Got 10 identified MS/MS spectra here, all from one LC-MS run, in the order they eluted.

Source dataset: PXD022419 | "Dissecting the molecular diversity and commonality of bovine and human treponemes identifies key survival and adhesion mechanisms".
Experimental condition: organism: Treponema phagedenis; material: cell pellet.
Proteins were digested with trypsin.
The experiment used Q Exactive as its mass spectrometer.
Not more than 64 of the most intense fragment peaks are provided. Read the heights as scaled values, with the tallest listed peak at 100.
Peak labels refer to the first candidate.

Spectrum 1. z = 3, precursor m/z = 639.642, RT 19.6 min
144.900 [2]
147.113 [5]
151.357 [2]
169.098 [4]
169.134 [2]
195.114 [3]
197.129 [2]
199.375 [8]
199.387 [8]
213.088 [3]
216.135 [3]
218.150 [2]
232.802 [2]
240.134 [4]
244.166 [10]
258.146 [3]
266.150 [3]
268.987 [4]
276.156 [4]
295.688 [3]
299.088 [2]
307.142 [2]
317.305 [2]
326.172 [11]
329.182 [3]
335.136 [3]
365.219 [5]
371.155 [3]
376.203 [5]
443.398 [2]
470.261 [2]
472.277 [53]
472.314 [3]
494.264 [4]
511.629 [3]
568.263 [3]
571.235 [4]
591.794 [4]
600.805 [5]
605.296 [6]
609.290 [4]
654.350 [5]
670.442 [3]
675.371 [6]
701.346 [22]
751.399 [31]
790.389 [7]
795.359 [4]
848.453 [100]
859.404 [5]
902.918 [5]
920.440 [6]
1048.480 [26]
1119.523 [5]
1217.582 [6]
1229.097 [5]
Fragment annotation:
147.113	y1
218.150	y2
675.371	y6
790.389	y7
1048.480	y9
1119.523	y10
701.346	b6
329.182	y6-H2O++
Hits:
1) ISKEENPAEEDEKEAAK | probable, 90%
Modifications: none; Formula: C79H129N21O34; Theoretical neutral mass: 1915.9011 Da; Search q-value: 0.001

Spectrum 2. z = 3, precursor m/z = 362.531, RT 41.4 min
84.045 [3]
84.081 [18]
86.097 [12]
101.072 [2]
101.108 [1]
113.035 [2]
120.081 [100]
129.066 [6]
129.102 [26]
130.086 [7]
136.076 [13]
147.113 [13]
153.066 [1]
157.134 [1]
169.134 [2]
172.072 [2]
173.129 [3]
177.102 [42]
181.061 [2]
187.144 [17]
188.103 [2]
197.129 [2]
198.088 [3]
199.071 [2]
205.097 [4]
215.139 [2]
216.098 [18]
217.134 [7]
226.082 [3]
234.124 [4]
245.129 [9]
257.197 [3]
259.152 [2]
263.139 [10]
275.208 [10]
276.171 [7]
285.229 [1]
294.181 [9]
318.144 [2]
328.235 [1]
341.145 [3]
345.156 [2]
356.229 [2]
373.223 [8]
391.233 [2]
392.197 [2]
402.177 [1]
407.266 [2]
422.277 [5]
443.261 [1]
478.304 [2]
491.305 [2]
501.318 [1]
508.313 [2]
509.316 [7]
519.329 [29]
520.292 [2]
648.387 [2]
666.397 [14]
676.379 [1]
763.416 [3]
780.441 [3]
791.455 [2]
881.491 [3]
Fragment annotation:
147.113	y1
275.208	y2
422.277	y3
519.329	y4
666.397	y5
780.441	y6
881.491	y7
205.097	b2
129.102	y1-H2O
130.086	y1-NH3
257.197	y2-H2O
501.318	y4-H2O
763.416	y6-NH3
402.177	b4-H2O
177.102	a2
188.103	internal TN-CO
198.088	internal TN-H2O
216.098	internal TN
217.134	internal FP-CO
245.129	internal FP
276.171	internal FK
373.223	internal PFK
392.197	internal FPF
520.292	internal FPFK
84.081	K-NH3 immonium
101.108	K immonium
120.081	F immonium
Hits:
1) GFTNFPFKK | confident, 99%
Modifications: none; Formula: C54H76N12O12; Theoretical neutral mass: 1084.5706 Da; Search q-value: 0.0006

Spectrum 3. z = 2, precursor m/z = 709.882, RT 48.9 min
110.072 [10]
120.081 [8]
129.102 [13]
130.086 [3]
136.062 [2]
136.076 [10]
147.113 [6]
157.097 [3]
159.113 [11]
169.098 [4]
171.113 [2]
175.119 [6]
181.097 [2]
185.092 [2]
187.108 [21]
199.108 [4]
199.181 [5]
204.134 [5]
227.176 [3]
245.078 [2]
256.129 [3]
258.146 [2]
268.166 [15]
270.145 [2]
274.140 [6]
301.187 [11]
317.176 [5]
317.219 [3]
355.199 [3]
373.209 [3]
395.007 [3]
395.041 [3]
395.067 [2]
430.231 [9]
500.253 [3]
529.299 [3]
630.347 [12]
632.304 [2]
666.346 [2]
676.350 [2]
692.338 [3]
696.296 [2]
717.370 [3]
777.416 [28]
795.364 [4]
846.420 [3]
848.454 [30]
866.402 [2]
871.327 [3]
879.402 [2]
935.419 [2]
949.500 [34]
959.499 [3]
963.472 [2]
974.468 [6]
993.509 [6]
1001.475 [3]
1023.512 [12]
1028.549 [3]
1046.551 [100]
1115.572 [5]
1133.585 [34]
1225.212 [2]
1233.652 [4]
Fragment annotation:
147.113	y1
301.187	y3
430.231	y4
529.299	y5
630.347	y6
777.416	y7
848.454	y8
949.500	y9
1046.551	y10
1133.585	y11
187.108	b2
373.209	b4
129.102	y1-H2O
130.086	y1-NH3
1028.549	y10-H2O
1115.572	y11-H2O
169.098	b2-H2O
268.166	b3-H2O
355.199	b4-H2O
159.113	a2
157.097	internal SP-CO
171.113	internal PT-CO
181.097	internal PT-H2O
185.092	internal SP
199.108	internal PT
256.129	internal SVS-H2O
270.145	internal PTA
274.140	internal SVS
120.081	F immonium
Hits:
1) VSVSPTAFTVEGPK | confident, 99%
Modifications: none; Formula: C64H103N15O21; Theoretical neutral mass: 1417.7453 Da; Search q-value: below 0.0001

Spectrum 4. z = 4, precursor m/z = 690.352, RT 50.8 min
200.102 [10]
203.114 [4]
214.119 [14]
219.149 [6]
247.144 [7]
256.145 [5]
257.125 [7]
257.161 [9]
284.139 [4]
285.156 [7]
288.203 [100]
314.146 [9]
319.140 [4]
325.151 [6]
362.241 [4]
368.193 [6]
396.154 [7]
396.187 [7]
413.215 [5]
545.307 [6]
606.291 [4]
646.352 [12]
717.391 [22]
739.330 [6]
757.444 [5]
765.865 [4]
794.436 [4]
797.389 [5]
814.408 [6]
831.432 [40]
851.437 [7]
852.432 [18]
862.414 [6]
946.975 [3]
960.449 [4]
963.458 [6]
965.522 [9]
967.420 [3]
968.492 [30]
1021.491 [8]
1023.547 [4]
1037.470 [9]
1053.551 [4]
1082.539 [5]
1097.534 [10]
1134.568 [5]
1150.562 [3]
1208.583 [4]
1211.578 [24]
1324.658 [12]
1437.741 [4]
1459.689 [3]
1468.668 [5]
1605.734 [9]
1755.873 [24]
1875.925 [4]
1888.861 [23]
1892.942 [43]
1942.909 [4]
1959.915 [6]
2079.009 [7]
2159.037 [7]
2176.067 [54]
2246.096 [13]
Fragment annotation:
288.203	y2
545.307	y5
646.352	y6
717.391	y7
831.432	y8
968.492	y9
1097.534	y10
1211.578	y11
606.291	y11++
1324.658	y12
1437.741	y13
1755.873	y16
1892.942	y17
946.975	y17++
2079.009	y18
2176.067	y19
214.119	b3
285.156	b4
413.215	b5
814.408	y8-NH3
1875.925	y17-NH3
2159.037	y19-NH3
396.187	b5-NH3
257.161	a4
200.102	internal AQ
256.145	internal PW-CO
257.125	internal GAQ
284.139	internal PW
314.146	internal GGAQ
319.140	internal GNF
739.330	internal PWHGNF
Hits:
1) VGGAQVAPWHGNFIINEHNATAADIR | confident, 99%
Modifications: none; Formula: C122H184N38O36; Theoretical neutral mass: 2757.3735 Da; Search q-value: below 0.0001

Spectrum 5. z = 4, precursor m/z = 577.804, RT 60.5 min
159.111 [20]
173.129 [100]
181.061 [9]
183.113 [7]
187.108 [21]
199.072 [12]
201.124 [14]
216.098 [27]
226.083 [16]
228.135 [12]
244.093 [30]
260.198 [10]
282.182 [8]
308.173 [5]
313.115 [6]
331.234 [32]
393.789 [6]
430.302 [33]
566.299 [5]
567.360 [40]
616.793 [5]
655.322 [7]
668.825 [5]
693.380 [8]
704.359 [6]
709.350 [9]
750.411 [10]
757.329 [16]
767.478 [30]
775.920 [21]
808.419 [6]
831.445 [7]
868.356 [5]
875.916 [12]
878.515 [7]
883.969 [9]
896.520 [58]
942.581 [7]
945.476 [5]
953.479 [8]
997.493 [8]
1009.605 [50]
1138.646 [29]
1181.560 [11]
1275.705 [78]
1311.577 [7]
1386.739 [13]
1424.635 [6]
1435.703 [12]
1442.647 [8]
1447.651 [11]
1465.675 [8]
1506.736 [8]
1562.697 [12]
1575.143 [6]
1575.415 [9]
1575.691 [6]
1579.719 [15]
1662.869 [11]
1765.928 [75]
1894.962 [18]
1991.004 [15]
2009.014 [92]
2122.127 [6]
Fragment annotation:
260.198	y2
331.234	y3
430.302	y4
567.360	y5
767.478	y7
896.520	y8
1009.605	y9
1138.646	y10
1275.705	y11
775.920	y13++
1765.928	y15
1894.962	y16
2009.014	y17
187.108	b2
878.515	y8-H2O
1386.739	y12-NH3
693.380	y12-H2O++
831.445	y14-NH3++
1991.004	y17-H2O
282.182	b3-H2O
159.111	a2
173.129	internal SI-CO
183.113	internal SI-H2O
201.124	internal SI
216.098	internal SQ
226.083	internal NE-H2O
228.135	internal IN
244.093	internal NE
308.173	internal HVA
Hits:
1) VSINESQFQHEIESLHVALK | confident, 99%
Modifications: none; Formula: C102H162N28O33; Theoretical neutral mass: 2307.1859 Da; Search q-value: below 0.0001

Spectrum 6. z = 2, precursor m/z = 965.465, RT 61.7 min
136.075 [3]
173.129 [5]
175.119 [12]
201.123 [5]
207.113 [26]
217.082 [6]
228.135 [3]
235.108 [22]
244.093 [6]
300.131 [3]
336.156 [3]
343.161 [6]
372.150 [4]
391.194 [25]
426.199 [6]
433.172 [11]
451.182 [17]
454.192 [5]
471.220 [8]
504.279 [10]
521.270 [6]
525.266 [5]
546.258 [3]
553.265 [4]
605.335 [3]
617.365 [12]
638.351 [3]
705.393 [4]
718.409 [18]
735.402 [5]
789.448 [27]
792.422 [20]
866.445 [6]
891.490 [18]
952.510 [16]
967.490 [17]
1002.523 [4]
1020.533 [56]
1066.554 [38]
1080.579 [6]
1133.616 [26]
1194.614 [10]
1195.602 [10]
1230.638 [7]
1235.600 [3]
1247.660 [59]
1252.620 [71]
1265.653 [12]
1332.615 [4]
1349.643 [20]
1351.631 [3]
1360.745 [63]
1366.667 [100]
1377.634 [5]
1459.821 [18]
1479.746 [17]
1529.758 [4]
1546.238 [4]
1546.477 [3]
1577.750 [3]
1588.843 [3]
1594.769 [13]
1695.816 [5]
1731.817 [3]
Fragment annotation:
175.119	y1
391.194	y3
504.279	y4
617.365	y5
718.409	y6
789.448	y7
952.510	y8
1066.554	y9
1195.602	y10
1252.620	y11
1366.667	y12
1479.746	y13
1594.769	y14
1695.816	y15
235.108	b2
336.156	b3
451.182	b4
525.266	y9-NH3++
1235.600	y11-NH3
1349.643	y12-NH3
1577.750	y14-NH3
433.172	b4-H2O
546.258	b5-H2O
207.113	a2
173.129	internal IS-CO
201.123	internal IS
217.082	internal TD
244.093	internal EN
343.161	internal DIN
136.075	Y immonium
Hits:
1) SFTDINGENYATLISER | confident, 99%
Modifications: none; Formula: C83H128N22O31; Theoretical neutral mass: 1928.9116 Da; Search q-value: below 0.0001
Probable second peptide in the scan: VGANEVLNIEVSSATSLAR (2+, m/z 965.51): b3 228.135, b5 471.220, y7 705.393, y8 792.422, y9 891.490, y10 1020.533, y11 1133.616, y12 1247.660, y13 1360.745, y14 1459.821

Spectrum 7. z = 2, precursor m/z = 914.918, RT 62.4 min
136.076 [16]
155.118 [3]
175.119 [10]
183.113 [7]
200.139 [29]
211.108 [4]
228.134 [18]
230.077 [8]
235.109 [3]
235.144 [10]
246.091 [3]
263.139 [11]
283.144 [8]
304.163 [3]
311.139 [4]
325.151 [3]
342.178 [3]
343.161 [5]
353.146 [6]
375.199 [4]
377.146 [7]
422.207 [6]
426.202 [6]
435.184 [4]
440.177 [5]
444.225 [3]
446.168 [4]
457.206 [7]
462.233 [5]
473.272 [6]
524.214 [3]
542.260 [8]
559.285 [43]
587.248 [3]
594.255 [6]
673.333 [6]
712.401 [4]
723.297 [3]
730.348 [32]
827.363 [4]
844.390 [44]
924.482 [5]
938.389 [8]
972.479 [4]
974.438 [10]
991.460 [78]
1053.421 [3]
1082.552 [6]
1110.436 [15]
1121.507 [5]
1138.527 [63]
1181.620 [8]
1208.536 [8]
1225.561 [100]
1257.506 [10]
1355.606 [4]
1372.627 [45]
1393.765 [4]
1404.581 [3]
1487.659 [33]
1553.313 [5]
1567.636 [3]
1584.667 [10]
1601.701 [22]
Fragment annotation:
175.119	y1
304.163	y2
375.199	y3
462.233	y4
559.285	y5
673.333	y6
730.348	y7
844.390	y8
991.460	y9
1138.527	y10
1225.561	y11
1372.627	y12
1487.659	y13
1601.701	y14
228.134	b2
342.178	b3
457.206	b4
444.225	y4-H2O
542.260	y5-NH3
827.363	y8-NH3
974.438	y9-NH3
1121.507	y10-NH3
1208.536	y11-NH3
1355.606	y12-NH3
1584.667	y14-NH3
211.108	b2-NH3
325.151	b3-NH3
440.177	b4-NH3
587.248	b5-NH3
200.139	a2
230.077	internal ND
235.109	internal FS
343.161	internal LND
377.146	internal NDF
Hits:
1) NLNDFSFFNGNPSAER | confident, 99%
Modifications: none; Formula: C80H113N23O27; Theoretical neutral mass: 1827.8176 Da; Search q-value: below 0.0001

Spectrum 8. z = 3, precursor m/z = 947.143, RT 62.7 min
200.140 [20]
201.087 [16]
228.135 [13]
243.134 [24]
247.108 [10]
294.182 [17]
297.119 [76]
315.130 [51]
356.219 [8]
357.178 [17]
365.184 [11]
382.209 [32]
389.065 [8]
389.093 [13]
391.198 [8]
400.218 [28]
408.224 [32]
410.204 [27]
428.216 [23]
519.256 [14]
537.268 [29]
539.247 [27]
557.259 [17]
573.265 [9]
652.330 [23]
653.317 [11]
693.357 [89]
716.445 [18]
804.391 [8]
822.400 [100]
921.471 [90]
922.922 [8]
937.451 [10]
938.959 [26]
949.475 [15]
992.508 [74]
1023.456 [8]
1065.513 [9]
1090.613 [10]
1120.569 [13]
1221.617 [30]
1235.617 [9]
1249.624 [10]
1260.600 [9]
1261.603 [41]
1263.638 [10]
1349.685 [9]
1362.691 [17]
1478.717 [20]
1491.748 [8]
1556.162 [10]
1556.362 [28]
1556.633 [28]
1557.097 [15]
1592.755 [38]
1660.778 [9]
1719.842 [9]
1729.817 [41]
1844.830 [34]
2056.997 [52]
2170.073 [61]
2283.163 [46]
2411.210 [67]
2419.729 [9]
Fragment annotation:
294.182	y2
408.224	y3
537.268	y4
693.357	y6
822.400	y7
921.471	y8
992.508	y9
1120.569	y10
1221.617	y11
1349.685	y12
1478.717	y13
1592.755	y14
1729.817	y15
1844.830	y16
922.922	y16++
2056.997	y18
2170.073	y19
2283.163	y20
201.087	b2
315.130	b3
428.216	b4
557.259	b5
1719.842	b15
391.198	y3-NH3
519.256	y4-H2O
804.391	y7-H2O
297.119	b3-H2O
410.204	b4-H2O
539.247	b5-H2O
652.330	b6-H2O
653.317	b6-NH3
1065.513	b19-NH3++
400.218	a4
200.140	internal NI-CO
228.135	internal NI
243.134	internal IE
356.219	internal IEI
357.178	internal NIE
Hits:
1) EANIEIILVDHNEQTQAVEGVENFK | confident, 99%
Modifications: none; Formula: C123H195N33O44; Theoretical neutral mass: 2838.4036 Da; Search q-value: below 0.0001

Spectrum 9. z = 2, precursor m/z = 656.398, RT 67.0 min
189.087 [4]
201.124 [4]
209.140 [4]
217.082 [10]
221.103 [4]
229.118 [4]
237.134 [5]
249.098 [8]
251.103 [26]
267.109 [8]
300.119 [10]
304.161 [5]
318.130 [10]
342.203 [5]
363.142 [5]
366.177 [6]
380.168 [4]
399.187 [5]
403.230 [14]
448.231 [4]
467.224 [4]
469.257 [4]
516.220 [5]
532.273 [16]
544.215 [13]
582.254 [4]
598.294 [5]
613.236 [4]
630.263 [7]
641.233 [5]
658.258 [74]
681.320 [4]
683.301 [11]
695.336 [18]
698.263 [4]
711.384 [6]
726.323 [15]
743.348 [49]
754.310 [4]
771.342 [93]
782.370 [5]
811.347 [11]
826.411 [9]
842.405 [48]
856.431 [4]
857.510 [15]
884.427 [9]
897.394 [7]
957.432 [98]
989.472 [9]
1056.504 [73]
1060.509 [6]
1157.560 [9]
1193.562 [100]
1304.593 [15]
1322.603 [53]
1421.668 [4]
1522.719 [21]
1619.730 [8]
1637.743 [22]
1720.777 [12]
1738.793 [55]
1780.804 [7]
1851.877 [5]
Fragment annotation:
857.510	y8
229.118	b2
342.203	b3
201.124	a2
Hits:
1) LDLIPNLVSTVK | probable, 90%
Modifications: none; Formula: C60H106N14O18; Theoretical neutral mass: 1310.7810 Da; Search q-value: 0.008
Probable second peptide in the scan: DYQHNIITDTVEHVDFYEVER (4+, m/z 656.31): y2 304.161, y3 403.230, y4 532.273, b4 544.215, b5 658.258, y5 695.336, b6 771.342, y6 842.405, b7 884.427, y7 957.432, y8 1056.504, y9 1193.562, y10 1322.603, y11 1421.668, y12 1522.719, y13 1637.743, y14 1738.793, b15 1780.804, y15 1851.877

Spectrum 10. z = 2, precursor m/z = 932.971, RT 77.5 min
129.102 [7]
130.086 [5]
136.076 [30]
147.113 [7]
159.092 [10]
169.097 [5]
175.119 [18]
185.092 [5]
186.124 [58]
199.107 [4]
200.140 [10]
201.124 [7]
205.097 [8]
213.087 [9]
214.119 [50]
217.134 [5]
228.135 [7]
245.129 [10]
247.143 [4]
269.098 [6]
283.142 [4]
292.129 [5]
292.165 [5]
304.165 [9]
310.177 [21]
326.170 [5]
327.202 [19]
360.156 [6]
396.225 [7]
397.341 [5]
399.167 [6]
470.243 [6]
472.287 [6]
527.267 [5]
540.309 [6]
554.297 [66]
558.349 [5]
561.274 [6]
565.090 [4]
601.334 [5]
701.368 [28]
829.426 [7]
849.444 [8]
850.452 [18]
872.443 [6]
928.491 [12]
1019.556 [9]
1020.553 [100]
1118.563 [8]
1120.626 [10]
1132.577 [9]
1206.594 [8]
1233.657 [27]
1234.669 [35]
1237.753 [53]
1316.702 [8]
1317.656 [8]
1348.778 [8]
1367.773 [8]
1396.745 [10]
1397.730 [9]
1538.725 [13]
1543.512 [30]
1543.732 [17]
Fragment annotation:
147.113	y1
310.177	y2
554.297	y4
701.368	y5
829.426	y6
928.491	y7
1132.577	y9
1538.725	y13
214.119	b2
327.202	b3
129.102	y1-H2O
130.086	y1-NH3
292.165	y2-H2O
396.225	b4-H2O
527.267	b5-H2O
186.124	a2
292.129	internal SGF
304.165	internal GFV
136.076	Y immonium
Hits:
1) NVLSMTSGFVQFPFYK | confident, 99%
Modifications: none; Formula: C89H129N19O23S; Theoretical neutral mass: 1863.9229 Da; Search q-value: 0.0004